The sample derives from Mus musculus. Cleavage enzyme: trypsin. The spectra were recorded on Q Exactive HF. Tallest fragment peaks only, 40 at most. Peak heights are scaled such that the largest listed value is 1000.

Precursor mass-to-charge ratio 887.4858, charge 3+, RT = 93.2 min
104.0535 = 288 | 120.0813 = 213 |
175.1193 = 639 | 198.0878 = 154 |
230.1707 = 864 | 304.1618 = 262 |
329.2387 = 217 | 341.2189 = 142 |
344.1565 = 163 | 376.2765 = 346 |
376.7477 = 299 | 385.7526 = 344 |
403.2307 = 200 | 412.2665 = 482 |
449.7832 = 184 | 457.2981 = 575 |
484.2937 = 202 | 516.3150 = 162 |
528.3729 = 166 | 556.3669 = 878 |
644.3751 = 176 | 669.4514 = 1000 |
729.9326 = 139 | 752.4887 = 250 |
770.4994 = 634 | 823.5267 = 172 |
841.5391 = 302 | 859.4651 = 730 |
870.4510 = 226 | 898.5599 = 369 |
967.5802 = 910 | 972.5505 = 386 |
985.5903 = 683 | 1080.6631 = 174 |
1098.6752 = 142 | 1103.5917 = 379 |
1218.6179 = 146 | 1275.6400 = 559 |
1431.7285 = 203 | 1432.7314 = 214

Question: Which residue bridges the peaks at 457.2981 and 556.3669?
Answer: Gap 99.0688: valine (V), residue mass 99.0684.

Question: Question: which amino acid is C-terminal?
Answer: Arginine (R).

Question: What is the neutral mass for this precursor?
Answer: Mass (neutral) 2659.436 Da, computed as (m/z − 1.00728) × 3.

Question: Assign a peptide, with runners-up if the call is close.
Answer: [TMT6plex]-VQVLTAGSLMGVGDMISQQLVER
Reliability: 0.99
Other candidates: nothing close

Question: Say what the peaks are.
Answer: 104.05: immonium M, 175.12: y1, 230.17: tag ion, 304.16: y2, 329.24: b1, 341.22: internal QVL, 344.16: internal SQQ, 403.23: y3, 457.30: b2, 516.32: y4, 528.37: a3, 556.37: b3, 644.38: y5, 669.45: b4, 752.49: b5-18, 770.50: b5, 823.53: b6-18, 841.54: b6, 859.47: y7, 898.56: b7, 967.58: b8-18, 972.55: y8, 985.59: b8, 1080.66: b9-18, 1098.68: b9, 1103.59: y9, 1218.62: y10, 1275.64: y11, 1431.73: y13, 1432.73: y13 isotope

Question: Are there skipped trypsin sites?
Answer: Zero.